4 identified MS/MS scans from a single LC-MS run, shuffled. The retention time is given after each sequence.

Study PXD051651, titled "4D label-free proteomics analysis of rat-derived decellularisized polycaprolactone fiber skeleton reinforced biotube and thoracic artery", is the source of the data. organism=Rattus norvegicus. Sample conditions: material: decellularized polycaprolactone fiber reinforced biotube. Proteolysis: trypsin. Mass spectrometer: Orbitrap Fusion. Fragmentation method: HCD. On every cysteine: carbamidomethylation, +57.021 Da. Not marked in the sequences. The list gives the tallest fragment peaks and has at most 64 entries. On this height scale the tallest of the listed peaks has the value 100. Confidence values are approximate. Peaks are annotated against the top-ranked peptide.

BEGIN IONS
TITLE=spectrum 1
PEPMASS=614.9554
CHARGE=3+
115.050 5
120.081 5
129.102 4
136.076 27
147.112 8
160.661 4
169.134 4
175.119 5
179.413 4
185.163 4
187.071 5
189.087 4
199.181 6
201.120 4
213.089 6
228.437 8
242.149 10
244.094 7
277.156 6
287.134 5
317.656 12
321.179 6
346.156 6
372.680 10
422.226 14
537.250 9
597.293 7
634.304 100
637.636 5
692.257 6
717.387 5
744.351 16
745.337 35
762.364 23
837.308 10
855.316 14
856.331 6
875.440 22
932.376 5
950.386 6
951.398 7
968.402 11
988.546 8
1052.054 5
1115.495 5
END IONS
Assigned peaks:
| m/z | ion |
|---|---|
| 147.112 | y1 +K |
| 321.179 | y3 +SS |
| 422.226 | y4 +T |
| 537.250 | y5 +D |
| 634.304 | y6 +P |
| 317.656 | y6^2 |
| 762.364 | y7 +Q |
| 875.440 | y8 +I |
| 988.546 | y9 +L |
| 115.050 | b2 +GG |
| 244.094 | b3 +E |
| 692.257 | b7 |
| 855.316 | b8 +Y |
| 968.402 | b9 +L |
| 129.102 | y1-H2O |
| 744.351 | y7-H2O |
| 745.337 | y7-NH3 |
| 372.680 | y7-H2O^2 |
| 837.308 | b8-H2O |
| 950.386 | b9-H2O |
| 187.071 | int(GE) |
| 189.087 | int(TS) |
| 213.089 | int(PD) |
| 242.149 | int(IQ) |
| 277.156 | int(YL) |
| 136.076 | Y immonium |
Call: GGETSEMYLIQPDTSSK (confidence 0.90)
Elution time: 49.1 minutes

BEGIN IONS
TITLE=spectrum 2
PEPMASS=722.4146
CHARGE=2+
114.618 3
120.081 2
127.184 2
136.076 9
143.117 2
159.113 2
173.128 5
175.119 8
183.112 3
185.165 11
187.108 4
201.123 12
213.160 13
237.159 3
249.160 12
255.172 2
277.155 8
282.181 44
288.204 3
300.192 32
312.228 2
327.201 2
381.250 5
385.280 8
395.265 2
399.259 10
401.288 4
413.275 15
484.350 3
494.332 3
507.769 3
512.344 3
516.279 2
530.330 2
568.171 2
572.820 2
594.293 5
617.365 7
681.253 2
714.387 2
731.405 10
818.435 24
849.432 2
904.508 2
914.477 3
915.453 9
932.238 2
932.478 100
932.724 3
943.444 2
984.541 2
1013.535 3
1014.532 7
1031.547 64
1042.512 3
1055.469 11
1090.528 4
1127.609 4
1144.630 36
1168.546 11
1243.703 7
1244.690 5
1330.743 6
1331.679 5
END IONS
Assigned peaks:
| m/z | ion |
|---|---|
| 175.119 | y1 +R |
| 288.204 | y2 +I |
| 401.288 | y3 +L |
| 530.330 | y4 +E |
| 617.365 | y5 +S |
| 731.405 | y6 +N |
| 818.435 | y7 +S |
| 932.478 | y8 +N |
| 1031.547 | y9 +V |
| 516.279 | y9^2 |
| 1144.630 | y10 +L |
| 572.820 | y10^2 |
| 1243.703 | y11 +V |
| 1330.743 | y12 +S |
| 201.123 | b2 +IS |
| 300.192 | b3 +V |
| 413.275 | b4 +L |
| 512.344 | b5 +V |
| 915.453 | y8-NH3 |
| 1013.535 | y9-H2O |
| 507.769 | y9-NH3^2 |
| 1127.609 | y10-NH3 |
| 183.112 | b2-H2O |
| 282.181 | b3-H2O |
| 395.265 | b4-H2O |
| 494.332 | b5-H2O |
| 173.128 | a2 |
| 385.280 | a4 |
| 484.350 | a5 |
| 159.113 | int(SV-CO) |
| 185.165 | int(VL-CO) |
| 187.108 | int(SV) |
| 213.160 | int(VL) |
| 312.228 | int(VLV) |
| 327.201 | int(LVN) |
| 399.259 | int(SVLV) |
Call: ISVLVNSNSELIR (confidence 0.99)
Elution time: 60.4 minutes

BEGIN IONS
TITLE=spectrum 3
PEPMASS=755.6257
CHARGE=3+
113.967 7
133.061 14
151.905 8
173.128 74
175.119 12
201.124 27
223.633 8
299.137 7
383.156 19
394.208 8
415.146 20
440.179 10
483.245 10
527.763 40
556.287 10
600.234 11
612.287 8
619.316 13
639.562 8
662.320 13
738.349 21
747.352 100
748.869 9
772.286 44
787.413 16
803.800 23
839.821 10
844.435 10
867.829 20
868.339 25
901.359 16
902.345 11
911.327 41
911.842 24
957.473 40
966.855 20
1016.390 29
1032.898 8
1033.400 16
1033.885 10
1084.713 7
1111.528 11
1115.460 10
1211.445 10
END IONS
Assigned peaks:
| m/z | ion |
|---|---|
| 175.119 | y1 +R |
| 483.245 | y4 +GNH |
| 612.287 | y5 +E |
| 901.359 | y7 +EC |
| 1016.390 | y8 +D |
| 1115.460 | y9 +V |
| 803.800 | y13^2 |
| 867.829 | y15^2 +GA |
| 1032.898 | y18^2 +DQS |
| 201.124 | b2 +SL |
| 902.345 | y16-H2O^2 |
| 966.855 | y17-NH3^2 |
| 173.128 | a2 |
| 1033.400 | y18^2 iso1 |
Call: SLDQSGASCEDVDECEGNHR (confidence 0.90)
Elution time: 10.8 minutes

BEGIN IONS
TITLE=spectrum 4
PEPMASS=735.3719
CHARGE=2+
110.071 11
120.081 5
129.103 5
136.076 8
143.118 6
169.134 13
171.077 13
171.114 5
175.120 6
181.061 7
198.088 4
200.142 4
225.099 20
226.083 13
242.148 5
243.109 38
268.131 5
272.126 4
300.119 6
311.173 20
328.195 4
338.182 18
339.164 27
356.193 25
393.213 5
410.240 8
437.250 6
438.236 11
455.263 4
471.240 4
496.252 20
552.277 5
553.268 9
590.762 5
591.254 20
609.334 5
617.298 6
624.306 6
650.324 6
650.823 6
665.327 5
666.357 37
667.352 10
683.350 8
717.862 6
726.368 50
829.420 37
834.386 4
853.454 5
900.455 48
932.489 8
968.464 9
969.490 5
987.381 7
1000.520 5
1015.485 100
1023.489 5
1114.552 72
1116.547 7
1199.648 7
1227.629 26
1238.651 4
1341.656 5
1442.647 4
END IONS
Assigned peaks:
| m/z | ion |
|---|---|
| 175.120 | y1 +R |
| 338.182 | y2 +Y |
| 496.252 | y4 +GT |
| 609.334 | y5 +I |
| 666.357 | y6 +G |
| 829.420 | y7 +Y |
| 900.455 | y8 +A |
| 1015.485 | y9 +D |
| 1114.552 | y10 +V |
| 1227.629 | y11 +I |
| 243.109 | b2 +QN |
| 356.193 | b3 +I |
| 455.263 | b4 +V |
| 225.099 | b2-H2O |
| 226.083 | b2-NH3 |
| 339.164 | b3-NH3 |
| 437.250 | b4-H2O |
| 438.236 | b4-NH3 |
| 552.277 | b5-H2O |
| 328.195 | a3 |
| 726.368 | p-H2O^2 |
| 143.118 | int(GI-CO) |
| 171.114 | int(GI) |
| 136.076 | Y immonium |
Call: QNIVDAYGIGTYR (confidence 0.99)
Elution time: 54.3 minutes